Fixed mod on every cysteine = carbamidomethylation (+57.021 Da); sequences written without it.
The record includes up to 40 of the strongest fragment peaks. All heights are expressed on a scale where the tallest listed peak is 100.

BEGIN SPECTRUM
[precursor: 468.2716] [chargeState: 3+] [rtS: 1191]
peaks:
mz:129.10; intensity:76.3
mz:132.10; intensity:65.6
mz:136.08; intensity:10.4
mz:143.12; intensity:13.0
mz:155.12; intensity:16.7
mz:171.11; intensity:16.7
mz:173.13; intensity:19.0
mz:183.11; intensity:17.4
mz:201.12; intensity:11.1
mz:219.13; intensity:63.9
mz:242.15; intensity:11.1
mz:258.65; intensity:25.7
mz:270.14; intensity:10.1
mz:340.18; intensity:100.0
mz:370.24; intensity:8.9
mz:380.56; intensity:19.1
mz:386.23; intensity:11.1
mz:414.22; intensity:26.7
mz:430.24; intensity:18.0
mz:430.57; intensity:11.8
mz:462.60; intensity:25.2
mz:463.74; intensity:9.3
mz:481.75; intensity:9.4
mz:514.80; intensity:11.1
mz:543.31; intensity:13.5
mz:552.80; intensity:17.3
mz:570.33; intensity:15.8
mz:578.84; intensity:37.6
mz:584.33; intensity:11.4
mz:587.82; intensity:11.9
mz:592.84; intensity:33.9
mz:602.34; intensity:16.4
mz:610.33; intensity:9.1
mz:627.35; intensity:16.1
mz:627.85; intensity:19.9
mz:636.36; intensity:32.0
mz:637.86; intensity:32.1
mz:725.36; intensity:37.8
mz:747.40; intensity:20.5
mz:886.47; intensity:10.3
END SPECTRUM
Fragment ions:
132.10,y_1
219.13,y_2
747.40,y_7
552.80,y_11++
602.34,y_12++
637.86,y_13++
370.24,b_4
514.80,b_10++
543.31,b_11++
592.84,b_12++
636.36,b_13++
201.12,y_2-H2O
183.11,b_2-NH3
584.33,b_12-NH3++
627.35,b_13-H2O++
627.85,b_13-NH3++
462.60,p-NH3+++
143.12,internal AV-CO
171.11,internal AV
242.15,internal AVA
Rank 1: KAVAASKERSGVSL
Probability correct: 99%
Close rivals: none close
Modifications: none | Precursor mass error: -0.7 ppm | Explained intensity: 48% | Cleavages seen: 9 of 13 | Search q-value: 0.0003

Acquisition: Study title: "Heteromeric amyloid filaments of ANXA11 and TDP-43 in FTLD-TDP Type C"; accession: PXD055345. Sample from Homo sapiens. Digestion of the proteins employed chymotrypsin. Which instrument and fragmentation? Q Exactive Plus and HCD.